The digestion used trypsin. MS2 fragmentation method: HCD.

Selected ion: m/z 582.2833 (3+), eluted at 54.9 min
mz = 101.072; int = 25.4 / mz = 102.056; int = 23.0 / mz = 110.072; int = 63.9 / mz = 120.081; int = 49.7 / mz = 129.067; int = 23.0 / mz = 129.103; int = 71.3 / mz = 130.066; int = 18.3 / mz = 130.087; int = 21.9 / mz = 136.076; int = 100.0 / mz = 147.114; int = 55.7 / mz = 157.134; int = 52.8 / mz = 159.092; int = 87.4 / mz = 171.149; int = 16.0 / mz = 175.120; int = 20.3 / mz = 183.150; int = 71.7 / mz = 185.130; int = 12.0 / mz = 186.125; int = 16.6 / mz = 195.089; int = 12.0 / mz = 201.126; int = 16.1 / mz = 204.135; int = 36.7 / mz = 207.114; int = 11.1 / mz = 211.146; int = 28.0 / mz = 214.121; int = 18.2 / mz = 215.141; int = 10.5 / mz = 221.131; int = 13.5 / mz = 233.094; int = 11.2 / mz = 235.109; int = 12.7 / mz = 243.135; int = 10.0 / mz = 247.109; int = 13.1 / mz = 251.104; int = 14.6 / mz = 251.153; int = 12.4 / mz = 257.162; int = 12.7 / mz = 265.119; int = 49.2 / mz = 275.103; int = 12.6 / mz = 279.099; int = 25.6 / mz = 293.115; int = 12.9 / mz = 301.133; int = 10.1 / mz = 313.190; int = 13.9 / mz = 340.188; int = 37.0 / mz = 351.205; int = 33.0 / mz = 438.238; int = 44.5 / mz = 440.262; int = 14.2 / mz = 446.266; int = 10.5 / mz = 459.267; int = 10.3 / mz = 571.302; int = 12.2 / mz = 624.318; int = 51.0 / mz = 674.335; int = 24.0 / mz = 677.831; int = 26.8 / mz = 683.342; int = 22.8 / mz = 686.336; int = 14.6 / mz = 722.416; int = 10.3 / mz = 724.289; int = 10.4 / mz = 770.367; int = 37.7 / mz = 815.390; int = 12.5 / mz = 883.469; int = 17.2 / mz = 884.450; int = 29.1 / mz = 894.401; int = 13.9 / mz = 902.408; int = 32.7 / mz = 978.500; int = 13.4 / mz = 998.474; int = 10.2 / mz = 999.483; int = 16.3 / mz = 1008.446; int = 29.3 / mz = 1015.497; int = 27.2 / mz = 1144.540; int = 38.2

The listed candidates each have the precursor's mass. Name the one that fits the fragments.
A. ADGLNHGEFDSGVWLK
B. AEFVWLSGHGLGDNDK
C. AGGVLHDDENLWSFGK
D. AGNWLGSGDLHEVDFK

Answer: C (AGGVLHDDENLWSFGK). Matched ions (b and y): 1 for A, 1 for B, 8 for C and 3 for D.

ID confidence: almost certain, 99%
Peak assignments: 101.072 = a2 | 102.056 = E immonium | 110.072 = H immonium | 120.081 = F immonium | 129.067 = b2 | 129.103 = y1-H2O | 130.087 = y1-NH3 | 147.114 = y1 | 159.092 = W immonium | 186.125 = y2-H2O | 204.135 = y2 | 214.121 = internal GGV | 351.205 = y3 | 438.238 = y4 | 624.318 = y5 | 894.401 = b9 | 1008.446 = b10
Likely also present: EYVPIEISEDMVGHK, 3+, precursor 582.62. Ions: 293.115 = b2 | 440.262 = y4 | 571.302 = y5 | 686.336 = y6 | 902.408 = y8 | 1015.497 = y9 | 1144.540 = y10